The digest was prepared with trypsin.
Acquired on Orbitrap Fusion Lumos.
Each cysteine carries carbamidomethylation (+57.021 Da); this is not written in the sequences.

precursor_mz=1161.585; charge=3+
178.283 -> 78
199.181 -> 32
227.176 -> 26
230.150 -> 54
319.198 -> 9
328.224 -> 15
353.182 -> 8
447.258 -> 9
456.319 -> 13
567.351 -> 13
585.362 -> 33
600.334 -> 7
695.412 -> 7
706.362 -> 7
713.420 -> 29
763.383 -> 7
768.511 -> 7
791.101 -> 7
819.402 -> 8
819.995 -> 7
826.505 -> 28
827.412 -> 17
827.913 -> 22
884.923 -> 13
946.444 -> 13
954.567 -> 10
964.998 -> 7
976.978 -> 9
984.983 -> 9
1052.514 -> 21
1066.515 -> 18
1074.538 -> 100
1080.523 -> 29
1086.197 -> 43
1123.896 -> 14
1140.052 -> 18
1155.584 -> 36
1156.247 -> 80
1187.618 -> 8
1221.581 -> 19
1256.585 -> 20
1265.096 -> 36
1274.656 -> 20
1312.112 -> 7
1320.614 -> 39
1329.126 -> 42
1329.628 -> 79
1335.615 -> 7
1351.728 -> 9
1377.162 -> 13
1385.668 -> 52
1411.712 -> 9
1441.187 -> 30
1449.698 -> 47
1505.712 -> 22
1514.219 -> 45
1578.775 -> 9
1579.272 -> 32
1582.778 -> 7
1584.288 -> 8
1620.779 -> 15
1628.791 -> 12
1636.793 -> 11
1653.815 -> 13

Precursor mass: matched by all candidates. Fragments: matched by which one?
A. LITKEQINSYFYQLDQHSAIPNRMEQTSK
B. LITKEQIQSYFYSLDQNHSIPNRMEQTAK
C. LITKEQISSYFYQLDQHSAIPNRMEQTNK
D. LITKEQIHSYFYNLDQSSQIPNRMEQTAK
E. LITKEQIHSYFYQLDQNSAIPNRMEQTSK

(B)

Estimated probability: 99%
Matched peaks: {"319.198": "y3 +TAK", "447.258": "y4 +Q", "1074.538": "y9", "1187.618": "y10 +I", "1274.656": "y11 +S", "1411.712": "y12 +H", "706.362": "y12++", "763.383": "y13++ +N", "1653.815": "y14 +Q", "827.412": "y14++", "884.923": "y15++ +D", "984.983": "y17++ +SL", "1066.515": "y18++ +Y", "1140.052": "y19++ +F", "1221.581": "y20++ +Y", "1265.096": "y21++ +S", "1329.126": "y22++ +Q", "1385.668": "y23++ +I", "1449.698": "y24++ +Q", "1514.219": "y25++ +E", "1052.514": "y26+++ +K", "1628.791": "y27++ +T", "1086.197": "y27+++", "1123.896": "y28+++ +I", "227.176": "b2 +LI", "328.224": "b3 +T", "456.319": "b4 +K", "585.362": "b5 +E", "713.420": "b6 +Q", "826.505": "b7 +I", "954.567": "b8 +Q", "1351.728": "b11 +SYF", "1582.778": "b26++", "1636.793": "y14-NH3", "1256.585": "y21-NH3++", "1320.614": "y22-NH3++", "1377.162": "y23-NH3++", "1441.187": "y24-NH3++", "1505.712": "y25-NH3++", "567.351": "b5-H2O", "695.412": "b6-H2O", "199.181": "a2", "1155.584": "prec-H2O+++", "230.150": "internal-TK", "827.913": "y14++ 13C", "1329.628": "y22++ 13C"}